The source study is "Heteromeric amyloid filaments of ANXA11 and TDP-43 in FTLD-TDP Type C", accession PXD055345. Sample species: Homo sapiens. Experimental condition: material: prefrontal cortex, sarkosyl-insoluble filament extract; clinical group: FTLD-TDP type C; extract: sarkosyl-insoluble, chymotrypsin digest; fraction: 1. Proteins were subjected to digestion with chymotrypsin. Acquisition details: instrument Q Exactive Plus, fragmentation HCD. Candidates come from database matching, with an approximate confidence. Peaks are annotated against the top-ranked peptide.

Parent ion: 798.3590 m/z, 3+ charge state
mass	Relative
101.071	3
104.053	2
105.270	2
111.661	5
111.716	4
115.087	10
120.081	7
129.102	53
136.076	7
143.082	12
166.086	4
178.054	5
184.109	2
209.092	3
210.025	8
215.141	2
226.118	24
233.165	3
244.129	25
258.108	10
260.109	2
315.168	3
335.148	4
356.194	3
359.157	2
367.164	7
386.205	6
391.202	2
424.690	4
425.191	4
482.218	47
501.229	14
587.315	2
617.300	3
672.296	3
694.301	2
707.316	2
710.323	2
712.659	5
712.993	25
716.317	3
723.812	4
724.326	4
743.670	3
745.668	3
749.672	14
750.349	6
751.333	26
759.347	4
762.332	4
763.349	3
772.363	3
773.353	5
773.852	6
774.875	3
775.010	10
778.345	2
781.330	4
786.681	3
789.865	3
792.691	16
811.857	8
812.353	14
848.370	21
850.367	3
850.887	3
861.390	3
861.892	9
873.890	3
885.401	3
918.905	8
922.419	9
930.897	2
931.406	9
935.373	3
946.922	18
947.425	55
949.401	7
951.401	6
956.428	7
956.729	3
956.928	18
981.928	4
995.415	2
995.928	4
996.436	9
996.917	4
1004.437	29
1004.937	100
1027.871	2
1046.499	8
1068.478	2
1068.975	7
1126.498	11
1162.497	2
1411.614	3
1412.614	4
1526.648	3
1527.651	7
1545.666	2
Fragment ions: a2 at 115.087, imm F at 120.081, b2 at 143.082, y1 at 166.086, b3 at 258.108, int(ADK) at 315.168, int(DKD) at 359.157, y6-H2O++ at 367.164, b4 at 386.205, y7++ at 424.690, y3 at 482.218, b5 at 501.229, b7 at 672.296, y5 at 694.301, y18+++ at 712.659, b13++ at 723.812, b14++ at 773.353, b14++ M+1 at 773.852, precursor-NH3+++ at 792.691, y13++ at 811.857, y13++ M+1 at 812.353, y7 at 848.370, y14++ at 861.390, y16++ at 946.922, b18++ at 956.428, y17-NH3++ at 995.928, y17-NH3++ M+1 at 996.436, y17++ at 1004.437, y18++ at 1068.478
Candidate: AADKDGNVTC[Carbamidomethyl]EREVPGPDC[Carbamidomethyl]RF - almost certain
PTMs: carbamidomethylation on C10 and carbamidomethylation on C19
Formula: C97H153N31O36S2
Theoretical neutral mass: 2392.0536 Da
Error: +0.7 ppm
Bond coverage: 11 of 20
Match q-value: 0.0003
Organism: Homo sapiens
Measured neutral mass: 2392.055 Da